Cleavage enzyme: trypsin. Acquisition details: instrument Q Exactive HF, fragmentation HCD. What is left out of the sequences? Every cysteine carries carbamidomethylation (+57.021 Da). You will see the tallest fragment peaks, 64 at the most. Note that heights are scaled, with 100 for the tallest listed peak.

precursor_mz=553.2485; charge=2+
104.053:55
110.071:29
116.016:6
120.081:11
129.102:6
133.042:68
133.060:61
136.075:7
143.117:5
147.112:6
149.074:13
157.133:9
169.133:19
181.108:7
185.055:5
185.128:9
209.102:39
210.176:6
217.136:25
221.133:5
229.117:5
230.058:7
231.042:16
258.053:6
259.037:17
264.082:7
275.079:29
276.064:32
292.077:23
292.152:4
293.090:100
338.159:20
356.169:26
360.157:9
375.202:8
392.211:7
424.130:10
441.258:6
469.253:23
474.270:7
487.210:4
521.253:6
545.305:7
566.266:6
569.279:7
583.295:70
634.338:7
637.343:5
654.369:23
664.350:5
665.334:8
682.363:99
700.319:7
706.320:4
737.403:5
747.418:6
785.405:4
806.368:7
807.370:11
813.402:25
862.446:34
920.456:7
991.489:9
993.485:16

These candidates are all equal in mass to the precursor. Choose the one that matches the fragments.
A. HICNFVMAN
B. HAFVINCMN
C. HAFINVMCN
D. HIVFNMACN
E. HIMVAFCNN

Answer: C
Matched b and y ions by option: 1 for A, 5 for B, 10 for C, 3 for D and 1 for E.

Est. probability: 99%
Assignments: {"133.060": "y1", "293.090": "y2", "424.130": "y3", "209.102": "b2", "356.169": "b3", "469.253": "b4", "583.295": "b5", "292.152": "b5++", "682.363": "b6", "813.402": "b7", "275.079": "y2-H2O", "276.064": "y2-NH3", "338.159": "b3-H2O", "566.266": "b5-NH3", "664.350": "b6-H2O", "665.334": "b6-NH3", "181.108": "a2", "441.258": "a4", "654.369": "a6", "785.405": "a7", "264.082": "internal MC-CO", "292.077": "internal MC", "375.202": "internal FIN", "474.270": "internal FINV", "104.053": "M immonium", "110.071": "H immonium", "120.081": "F immonium", "133.042": "C(cam) immonium"}